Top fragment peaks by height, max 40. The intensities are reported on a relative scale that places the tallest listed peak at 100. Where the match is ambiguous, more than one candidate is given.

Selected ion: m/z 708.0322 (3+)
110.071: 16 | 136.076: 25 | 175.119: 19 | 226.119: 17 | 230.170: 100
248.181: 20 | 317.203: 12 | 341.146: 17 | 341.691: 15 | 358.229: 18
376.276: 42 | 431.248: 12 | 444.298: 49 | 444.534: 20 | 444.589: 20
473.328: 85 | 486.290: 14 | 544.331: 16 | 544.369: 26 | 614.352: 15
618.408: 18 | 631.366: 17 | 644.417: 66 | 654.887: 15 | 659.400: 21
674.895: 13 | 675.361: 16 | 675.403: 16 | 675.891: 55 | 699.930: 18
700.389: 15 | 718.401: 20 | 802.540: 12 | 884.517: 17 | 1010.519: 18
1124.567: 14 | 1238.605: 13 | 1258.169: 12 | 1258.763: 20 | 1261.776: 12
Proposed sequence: [+229.1629]-GSGISSYENNPQDAPK[+229.1629], high, 99%
Mods: a TMT 6/10/11-plex tag on the N-terminus and a TMT 6/10/11-plex tag on K16
Theoretical neutral mass: 2121.0744 Da
Intensity explained: 48%
Cleavages seen: 11 of 15
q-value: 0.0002
From protein: Ectonucleoside triphosphate diphosphohydrolase 3 (Entpd3, A0A0G2K5S7)
Protein positions: 100-115
Taxon: Rattus norvegicus
Observed mass: 2121.075 Da
Stretches of unproven order: G1-G3, Y7-E8, P11-Q12
Assignments: 136.08 is Imm-Y, 230.17 is whole tag, 341.15 is PQD internal, 376.28 is y1, 431.25 is b3, 473.33 is y2, 544.33 is b4, 544.37 is y3, 631.37 is b5, 659.40 is y4, 700.39 is b6-H2O, 718.40 is b6, 884.52 is y6, 1010.52 is b8, 1124.57 is b9, 1238.61 is b10

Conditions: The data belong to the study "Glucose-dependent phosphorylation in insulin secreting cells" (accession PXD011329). The sample derives from Rattus norvegicus. Enzymatic digestion was performed using trypsin. The measurements were made on LTQ Orbitrap Elite.